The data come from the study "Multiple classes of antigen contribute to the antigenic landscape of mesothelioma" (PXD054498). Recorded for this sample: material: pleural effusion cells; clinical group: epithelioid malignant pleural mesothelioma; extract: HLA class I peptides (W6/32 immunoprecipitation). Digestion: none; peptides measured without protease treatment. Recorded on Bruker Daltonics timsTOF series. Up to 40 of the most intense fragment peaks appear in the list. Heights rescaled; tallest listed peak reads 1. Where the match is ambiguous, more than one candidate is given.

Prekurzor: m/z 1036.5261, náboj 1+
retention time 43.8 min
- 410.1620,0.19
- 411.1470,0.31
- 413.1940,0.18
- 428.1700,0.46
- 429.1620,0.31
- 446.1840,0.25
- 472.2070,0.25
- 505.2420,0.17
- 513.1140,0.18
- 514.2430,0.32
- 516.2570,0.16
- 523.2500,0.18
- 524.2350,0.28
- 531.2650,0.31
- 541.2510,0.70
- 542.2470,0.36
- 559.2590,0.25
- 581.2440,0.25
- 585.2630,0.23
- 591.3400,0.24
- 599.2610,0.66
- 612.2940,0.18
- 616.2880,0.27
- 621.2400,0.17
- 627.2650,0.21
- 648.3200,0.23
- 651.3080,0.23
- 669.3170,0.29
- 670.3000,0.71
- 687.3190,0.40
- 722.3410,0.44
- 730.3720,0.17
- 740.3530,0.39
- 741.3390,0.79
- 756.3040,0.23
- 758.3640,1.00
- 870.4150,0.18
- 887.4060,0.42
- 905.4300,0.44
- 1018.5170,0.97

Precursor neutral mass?
1035.519 Da, the result of (m/z minus 1.00728) times 1.

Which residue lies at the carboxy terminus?
Leucine or isoleucine, i.e. L/I.

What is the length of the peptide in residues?
Number of residues: 10.

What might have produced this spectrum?
QESTIGAAFL
How sure: firm

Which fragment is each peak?
- 446.18: b4
- 531.27: a5
- 541.25: b5-H2O
- 542.25: b5-NH3
- 559.26: b5
- 591.34: y6
- 599.26: b6-NH3
- 616.29: b6
- 669.32: b7-H2O
- 670.30: b7-NH3
- 687.32: b7
- 730.37: a8
- 740.35: b8-H2O
- 741.34: b8-NH3
- 758.36: b8
- 887.41: b9-H2O
- 905.43: b9
- 1018.52: precursor-H2O

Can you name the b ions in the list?
b4, b5, b6, b7, b8 and b9.

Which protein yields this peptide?
Ras-related protein Rab-5A (RAB5A, P20339), residues 49 to 58; number of other genes with the same peptide: 2.